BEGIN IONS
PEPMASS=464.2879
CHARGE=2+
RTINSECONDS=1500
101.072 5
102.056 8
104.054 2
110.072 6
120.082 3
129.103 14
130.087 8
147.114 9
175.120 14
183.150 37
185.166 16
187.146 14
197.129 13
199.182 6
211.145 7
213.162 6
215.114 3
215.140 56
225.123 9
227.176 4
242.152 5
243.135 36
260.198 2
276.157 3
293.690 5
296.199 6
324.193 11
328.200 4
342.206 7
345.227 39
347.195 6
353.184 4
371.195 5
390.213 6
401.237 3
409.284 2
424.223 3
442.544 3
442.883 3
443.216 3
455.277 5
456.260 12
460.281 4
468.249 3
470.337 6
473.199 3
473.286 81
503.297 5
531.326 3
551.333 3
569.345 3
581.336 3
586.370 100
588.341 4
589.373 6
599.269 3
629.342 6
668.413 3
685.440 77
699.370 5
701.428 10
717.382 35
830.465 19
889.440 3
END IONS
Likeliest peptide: ELVIQGLR (99%)
Mods: none | Chemical formula: C41H74N12O12 | Monoisotopic mass: 926.5549 Da | Precursor error: +6.8 ppm | Bond coverage: 5 of 7 | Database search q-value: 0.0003 | From protein: Heat-shock protein Hsp20 (C3Y92_02840, A0A4P6HGG8) | Position in protein: 72-79 | Neutral mass: 926.561 Da
Peak assignments: immonium Q 101.072, a1 102.056, y1 175.120, int(LV-CO) 185.166, int(LV) 213.162, a2 215.140, b2-H2O 225.123, int(IQ) 242.152, b2 243.135, y5++ 293.690, b3-H2O 324.193, y3-NH3 328.200, b3 342.206, y3 345.227, prec-H2O++ 455.277, y4-NH3 456.260, y4 473.286, y5-NH3 569.345, y5 586.370, y6-NH3 668.413, y6 685.440

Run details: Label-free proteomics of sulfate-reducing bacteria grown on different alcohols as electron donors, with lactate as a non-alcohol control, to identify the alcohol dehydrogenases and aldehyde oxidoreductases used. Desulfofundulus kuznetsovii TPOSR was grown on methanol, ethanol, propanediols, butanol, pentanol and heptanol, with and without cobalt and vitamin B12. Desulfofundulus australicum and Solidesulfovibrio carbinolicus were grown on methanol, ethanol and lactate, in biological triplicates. Conditions of this sample: material: cells; genotype: wild type; treatment: electron donor: ethanol; dose: 20 mM; medium: sulfate basal medium with cobalt and vitamin B12; time: mid-exponential phase. Digest: trypsin. The instrument was Orbitrap Exploris 480, and the fragmentation method was HCD.